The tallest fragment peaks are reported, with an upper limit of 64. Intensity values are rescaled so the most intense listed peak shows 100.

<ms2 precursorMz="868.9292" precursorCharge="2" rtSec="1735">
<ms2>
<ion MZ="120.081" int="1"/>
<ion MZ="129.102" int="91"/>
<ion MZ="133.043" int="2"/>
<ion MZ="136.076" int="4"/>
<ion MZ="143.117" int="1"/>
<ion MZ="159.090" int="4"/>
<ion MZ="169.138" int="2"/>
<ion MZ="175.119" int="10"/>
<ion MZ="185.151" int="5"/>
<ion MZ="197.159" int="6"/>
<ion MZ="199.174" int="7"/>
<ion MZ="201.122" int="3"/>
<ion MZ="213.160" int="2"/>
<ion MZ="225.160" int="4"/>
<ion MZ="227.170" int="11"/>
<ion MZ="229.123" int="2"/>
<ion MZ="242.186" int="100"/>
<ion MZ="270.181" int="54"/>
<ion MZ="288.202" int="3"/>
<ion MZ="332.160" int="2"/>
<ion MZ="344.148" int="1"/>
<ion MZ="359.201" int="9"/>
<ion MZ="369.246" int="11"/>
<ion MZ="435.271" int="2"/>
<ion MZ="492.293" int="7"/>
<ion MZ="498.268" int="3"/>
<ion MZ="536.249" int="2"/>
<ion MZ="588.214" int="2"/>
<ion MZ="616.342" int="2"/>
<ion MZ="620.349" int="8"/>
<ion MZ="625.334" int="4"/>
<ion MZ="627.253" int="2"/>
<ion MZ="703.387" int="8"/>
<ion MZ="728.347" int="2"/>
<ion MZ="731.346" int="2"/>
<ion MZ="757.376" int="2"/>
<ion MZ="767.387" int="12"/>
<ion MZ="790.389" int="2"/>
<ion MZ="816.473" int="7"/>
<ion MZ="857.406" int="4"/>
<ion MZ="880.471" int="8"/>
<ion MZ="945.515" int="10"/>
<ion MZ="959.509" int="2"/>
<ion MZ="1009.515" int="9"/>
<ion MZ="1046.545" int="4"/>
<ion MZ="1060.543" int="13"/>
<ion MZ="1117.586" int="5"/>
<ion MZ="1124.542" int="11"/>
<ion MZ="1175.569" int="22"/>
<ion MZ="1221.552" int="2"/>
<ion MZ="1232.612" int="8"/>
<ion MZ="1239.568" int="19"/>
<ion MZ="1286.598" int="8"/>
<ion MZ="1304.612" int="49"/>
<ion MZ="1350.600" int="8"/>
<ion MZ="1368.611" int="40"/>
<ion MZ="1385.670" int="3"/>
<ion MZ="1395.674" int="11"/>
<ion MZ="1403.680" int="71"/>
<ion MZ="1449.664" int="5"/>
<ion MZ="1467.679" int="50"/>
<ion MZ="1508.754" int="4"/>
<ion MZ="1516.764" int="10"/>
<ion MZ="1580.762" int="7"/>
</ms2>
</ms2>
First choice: (cam)-VLVEDDEIM(ox)QGFIR
Confidence: 0.80
Lower-ranked matches: anything else, probability 0.20
Measured neutral mass: 1735.844 Da
Fragment ions: 120.081: immonium F | 129.102: a1+ | 175.119: y1+ | 213.160: int LV | 242.186: a2+ | 270.181: b2+ | 288.202: y2+ | 344.148: int VED | 369.246: b3+ | 435.271: y3+ | 492.293: y4+ | 620.349: y5+ | 703.387: y6-CH4SO+ | 728.347: b6+ | 767.387: y6+ | 816.473: y7-CH4SO+ | 880.471: y7+ | 945.515: y8-CH4SO+ | 1009.515: y8+ | 1060.543: y9-CH4SO+ | 1124.542: y9+ | 1175.569: y10-CH4SO+ | 1221.552: y10-H2O+ | 1239.568: y10+ | 1304.612: y11-CH4SO+ | 1350.600: y11-H2O+ | 1368.611: y11+ | 1403.680: y12-CH4SO+ | 1449.664: b12+ | 1467.679: y12+ | 1516.764: y13-CH4SO+ | 1580.762: y13+

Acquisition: Sample species: Homo sapiens. Experimental condition: material: amniotic fluid. The digest was prepared with trypsin. Run on Orbitrap Exploris 480.